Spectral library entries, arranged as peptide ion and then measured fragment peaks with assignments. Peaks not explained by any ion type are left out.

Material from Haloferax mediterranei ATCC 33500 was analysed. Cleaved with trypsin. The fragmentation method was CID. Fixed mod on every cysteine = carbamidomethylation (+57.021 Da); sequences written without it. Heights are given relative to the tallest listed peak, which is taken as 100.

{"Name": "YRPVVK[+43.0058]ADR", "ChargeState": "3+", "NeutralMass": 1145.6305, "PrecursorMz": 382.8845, "peak_mz": [70.0643, 72.0804, 175.1184, 258.1303, 290.1486, 303.1407, 307.6650, 308.1889, 361.1826, 488.2993, 515.2573, 516.2942, 532.2805, 587.3688, 614.3223, 615.3576], "intensity": [10, 100, 19, 35, 16, 7, 15, 7, 60, 11, 56, 65, 11, 6, 12, 22], "ann": ["P immonium", "V immonium", "y1", "y4-NH3++", "y2", "b2-NH3", "y5-NH3++", "b5++", "y3", "a4", "y4-NH3", "b4", "y4", "a5", "y5-NH3", "b5"]}
Probability: 0.90